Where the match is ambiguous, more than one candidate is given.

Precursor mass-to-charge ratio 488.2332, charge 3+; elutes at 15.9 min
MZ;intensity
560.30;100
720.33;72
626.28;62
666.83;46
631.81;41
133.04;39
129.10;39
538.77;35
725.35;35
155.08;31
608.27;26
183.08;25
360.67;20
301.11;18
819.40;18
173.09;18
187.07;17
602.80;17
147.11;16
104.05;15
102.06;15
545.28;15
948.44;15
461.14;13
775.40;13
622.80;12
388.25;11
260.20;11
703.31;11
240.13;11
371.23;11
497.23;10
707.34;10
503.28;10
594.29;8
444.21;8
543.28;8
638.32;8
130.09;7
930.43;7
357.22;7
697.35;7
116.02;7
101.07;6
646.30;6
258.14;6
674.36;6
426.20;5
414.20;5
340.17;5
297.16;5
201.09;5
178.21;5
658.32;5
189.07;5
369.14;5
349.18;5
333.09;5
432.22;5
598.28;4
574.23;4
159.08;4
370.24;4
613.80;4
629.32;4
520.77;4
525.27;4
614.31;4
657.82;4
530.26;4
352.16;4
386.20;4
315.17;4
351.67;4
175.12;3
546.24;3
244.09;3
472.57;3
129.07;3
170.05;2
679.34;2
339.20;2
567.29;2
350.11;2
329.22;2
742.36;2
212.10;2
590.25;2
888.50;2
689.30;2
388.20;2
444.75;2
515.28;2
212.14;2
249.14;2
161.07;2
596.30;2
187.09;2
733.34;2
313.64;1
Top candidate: EAGEKEVC[Carbamidomethyl]GDQIK [secure]
Molecular formula: C59H99N17O24S | Monoisotopic mass: 1461.6770 Da | Mass error: +0.6 ppm | Bonds covered: 10 of 12 | Measured neutral mass: 1461.678 Da | Peptide ends: one end was not made by the enzyme | Stretches of unproven order: E1-A2, G3-E4
Peak identities:
mz,ion
147.11,y1
260.20,y2
388.25,y3
503.28,y4
560.30,y5
720.33,y6
360.67,y6^2+
819.40,y7
948.44,y8
538.77,y9^2+
631.81,y11^2+
201.09,b2
129.10,y1-H2O
130.09,y1-NH3
370.24,y3-H2O
371.23,y3-NH3
543.28,y5-NH3
703.31,y6-NH3
351.67,y6-H2O^2+
352.16,y6-NH3^2+
930.43,y8-H2O
530.26,y9-NH3^2+
594.29,y10-H2O^2+
622.80,y11-H2O^2+
658.32,y12-H2O^2+
183.08,b2-H2O
369.14,b4-H2O
497.23,b5-H2O
626.28,b6-H2O
313.64,b6-H2O^2+
725.35,b7-H2O
102.06,a1
173.09,a2
129.07,int(AG)
159.08,int(GE-CO)
187.07,int(GE)
240.13,int(EK-H2O)
244.09,int(DQ)
258.14,int(EK)
297.16,int(GEK-H2O)
301.11,int(GDQ)
315.17,int(GEK)
333.09,int(C[Carbamidomethyl]GD)
339.20,int(KEV-H2O)
357.22,int(KEV)
386.20,int(AGEK)
414.20,int(GDQI)
444.21,int(GEKE)
461.14,int(C[Carbamidomethyl]GDQ)
101.07,Imm-Q
133.04,Imm-C(cam)

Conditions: Sample details: run type: standard; material: synthetic tryptic peptide pool. Instrument and fragmentation method: Orbitrap Fusion ETD, HCD. Source: synthetic peptides.